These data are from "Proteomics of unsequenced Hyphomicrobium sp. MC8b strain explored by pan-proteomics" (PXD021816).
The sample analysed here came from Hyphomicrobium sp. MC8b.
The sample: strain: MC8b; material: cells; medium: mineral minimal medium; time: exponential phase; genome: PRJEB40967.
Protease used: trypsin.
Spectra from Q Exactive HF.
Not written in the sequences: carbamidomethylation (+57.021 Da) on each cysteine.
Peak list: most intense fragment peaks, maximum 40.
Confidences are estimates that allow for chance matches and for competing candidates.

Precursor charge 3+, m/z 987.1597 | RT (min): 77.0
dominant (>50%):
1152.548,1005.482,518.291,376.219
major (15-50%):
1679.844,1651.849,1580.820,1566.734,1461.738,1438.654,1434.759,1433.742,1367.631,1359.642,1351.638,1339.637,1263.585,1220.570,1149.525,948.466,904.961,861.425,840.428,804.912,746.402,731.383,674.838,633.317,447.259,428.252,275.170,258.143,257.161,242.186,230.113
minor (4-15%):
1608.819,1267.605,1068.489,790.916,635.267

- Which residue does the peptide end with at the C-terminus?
  K (lysine).

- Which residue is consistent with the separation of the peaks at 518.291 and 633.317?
  The spacing of 115.026 matches aspartate (D), whose residue mass is 115.027.

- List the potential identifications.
  IKGELAQYREMAAFAQFGSDLDAATQK [0.99]

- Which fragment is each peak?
  * 230.11 = int. TQ
* 242.19 = b_2
* 257.16 = y_2-H2O
* 258.14 = y_2-NH3
* 275.17 = y_2
* 376.22 = y_3
* 428.25 = b_4
* 447.26 = y_4
* 518.29 = y_5
* 633.32 = y_6
* 731.38 = b_13++
* 746.40 = y_7
* 804.91 = b_14++
* 840.43 = b_15++
* 861.43 = y_8
* 948.47 = y_9
* 1005.48 = y_10
* 1152.55 = y_11
* 1263.59 = y_12-NH3
* 1351.64 = y_13
* 1359.64 = y_25++
* 1461.74 = b_13
* 1580.82 = a_14
* 1608.82 = b_14
* 1651.85 = a_15
* 1679.84 = b_15

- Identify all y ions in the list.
  y2, y3, y4, y5, y6, y7, y8, y9, y10, y11, y13 and y25.

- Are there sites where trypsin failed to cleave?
  2 found, after K2 and R9.

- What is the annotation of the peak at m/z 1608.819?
  Ion b_14 is the peak at m/z 1608.819: the first 14 residues (IKGELAQYREMAAF), charge 1+.

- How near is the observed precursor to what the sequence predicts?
  Compared with the calculated m/z (987.1588), the error amounts to +0.9 ppm.